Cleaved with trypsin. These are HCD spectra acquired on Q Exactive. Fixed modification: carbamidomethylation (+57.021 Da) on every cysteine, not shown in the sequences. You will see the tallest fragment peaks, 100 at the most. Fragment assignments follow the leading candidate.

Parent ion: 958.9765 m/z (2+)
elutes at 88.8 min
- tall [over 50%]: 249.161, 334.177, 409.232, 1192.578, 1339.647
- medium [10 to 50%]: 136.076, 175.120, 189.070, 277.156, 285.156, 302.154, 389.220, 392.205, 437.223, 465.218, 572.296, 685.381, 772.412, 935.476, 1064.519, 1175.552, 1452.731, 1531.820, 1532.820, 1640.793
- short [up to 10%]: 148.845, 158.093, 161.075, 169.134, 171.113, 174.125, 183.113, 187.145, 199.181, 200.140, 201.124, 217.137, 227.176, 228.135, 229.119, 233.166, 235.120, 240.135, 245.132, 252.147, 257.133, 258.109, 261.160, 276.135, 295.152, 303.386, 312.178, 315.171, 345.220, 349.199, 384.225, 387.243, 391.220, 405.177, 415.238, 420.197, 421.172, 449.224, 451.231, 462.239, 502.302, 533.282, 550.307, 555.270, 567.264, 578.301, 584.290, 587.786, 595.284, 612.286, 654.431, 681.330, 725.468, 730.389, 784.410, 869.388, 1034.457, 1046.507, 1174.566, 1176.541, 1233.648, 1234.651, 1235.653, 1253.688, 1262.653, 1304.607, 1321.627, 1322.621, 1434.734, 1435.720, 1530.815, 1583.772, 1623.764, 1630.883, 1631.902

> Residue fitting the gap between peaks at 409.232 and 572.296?
A residue mass of 163.063, that of tyrosine (Y), matches the observed gap of 163.064.

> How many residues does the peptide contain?
The peptide is 15 residues long.

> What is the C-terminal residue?
R, arginine.

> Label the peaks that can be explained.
[(175.120, "y1 +R"), (312.178, "y2 +H"), (409.232, "y3 +P"), (572.296, "y4 +Y"), (685.381, "y5 +L"), (772.412, "y6 +S"), (935.476, "y7 +Y"), (1064.519, "y8 +E"), (1192.578, "y9 +Q"), (1339.647, "y10 +F"), (1452.731, "y11 +L"), (1583.772, "y12 +M"), (1640.793, "y13 +G"), (277.156, "b2 +YI"), (334.177, "b3 +G"), (465.218, "b4 +M"), (578.301, "b5 +L"), (158.093, "y1-NH3"), (295.152, "y2-NH3"), (391.220, "y3-H2O"), (392.205, "y3-NH3"), (555.270, "y4-NH3"), (1046.507, "y8-H2O"), (1174.566, "y9-H2O"), (1175.552, "y9-NH3"), (587.786, "y9-H2O^2"), (1321.627, "y10-H2O"), (1322.621, "y10-NH3"), (1434.734, "y11-H2O"), (1623.764, "y13-NH3"), (249.161, "a2"), (437.223, "a4"), (550.307, "a5"), (161.075, "internal GM-CO"), (171.113, "internal IG"), (183.113, "internal SL-H2O"), (189.070, "internal GM"), (201.124, "internal SL"), (217.137, "internal ML-CO"), (233.166, "internal LF-CO"), (235.120, "internal PH"), (245.132, "internal ML"), (258.109, "internal QE"), (261.160, "internal LF"), (276.135, "internal FQ"), (302.154, "internal IGM"), (389.220, "internal LFQ"), (405.177, "internal FQE"), (415.238, "internal IGML"), (421.172, "internal QEY"), (449.224, "internal GMLF"), (136.076, "imm. Y")]

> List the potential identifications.
YIGMLFQEYSLYPHR
Certainty: high, 99%

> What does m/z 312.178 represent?
mz=312.178; ion=y2; description=the last 2 residues (HR), charge 1+

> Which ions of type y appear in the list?
y1, y2, y3, y4, y5, y6, y7, y8, y9, y10, y11, y12 and y13.

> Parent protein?
Glycine betaine/carnitine/choline transport ATP-binding protein OpuCA (opuCA, A0A2L1C9A1), residues 367 to 381; the same sequence is also encoded elsewhere (other genes: 8).